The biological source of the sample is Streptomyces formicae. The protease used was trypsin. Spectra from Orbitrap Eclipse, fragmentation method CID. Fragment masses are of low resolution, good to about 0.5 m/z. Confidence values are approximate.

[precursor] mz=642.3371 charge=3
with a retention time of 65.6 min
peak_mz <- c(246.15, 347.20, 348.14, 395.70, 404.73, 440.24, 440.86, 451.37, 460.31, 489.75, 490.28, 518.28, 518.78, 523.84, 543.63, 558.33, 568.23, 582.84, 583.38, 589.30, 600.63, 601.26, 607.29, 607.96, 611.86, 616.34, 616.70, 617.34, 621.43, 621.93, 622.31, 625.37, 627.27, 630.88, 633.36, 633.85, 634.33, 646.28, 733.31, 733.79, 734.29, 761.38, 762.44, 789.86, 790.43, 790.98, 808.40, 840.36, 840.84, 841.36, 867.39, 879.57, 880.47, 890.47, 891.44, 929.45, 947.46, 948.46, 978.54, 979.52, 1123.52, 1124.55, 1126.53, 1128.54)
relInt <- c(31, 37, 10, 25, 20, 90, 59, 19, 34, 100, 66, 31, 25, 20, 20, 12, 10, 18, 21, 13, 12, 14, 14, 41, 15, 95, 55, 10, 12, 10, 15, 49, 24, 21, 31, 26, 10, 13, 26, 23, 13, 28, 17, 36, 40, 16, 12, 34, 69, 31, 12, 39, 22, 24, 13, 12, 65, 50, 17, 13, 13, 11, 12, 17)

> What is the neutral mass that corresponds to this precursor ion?
Neutral mass: 1923.989 Da; formula: (m/z − 1.00728) × 3.

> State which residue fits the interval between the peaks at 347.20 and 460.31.
With a residue mass of 113.08, leucine or isoleucine (L/I) matches the gap of 113.11.

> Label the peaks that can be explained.
246.15 y2 +AR, 347.20 y3 +T, 460.31 y4 +L, 589.30 y5 +E, 646.28 y6 +G, 761.38 y7 +D, 890.47 y8 +E, 947.46 y9 +G, 523.84 y10^2 +V, 558.33 b3 +[TMTpro]-GPV, 808.40 b5 +SY, 879.57 b6 +A, 978.54 b7 +V, 518.28 b8^2 +G, 582.84 b9^2 +E, 733.31 b12^2 +DGE, 789.86 b13^2 +L, 840.84 b14^2 +T, 929.45 y9-H2O, 762.44 y7 iso1, 880.47 b6 iso1, 891.44 y8 iso1, 948.46 y9 iso1, 979.52 b7 iso1

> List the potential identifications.
[TMTpro]-GPVSYAVGEDGELTAR [99%]

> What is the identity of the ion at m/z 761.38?
Identity of m/z 761.38: y7 - the last 7 residues (DGELTAR), charge 1+.

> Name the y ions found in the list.
y2, y3, y4, y5, y6, y7, y8, y9 and y10.

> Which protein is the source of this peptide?
Alpha,alpha-trehalose-phosphate synthase [UDP-forming] (KY5_3675, A0A291QB44), residues 20 to 35.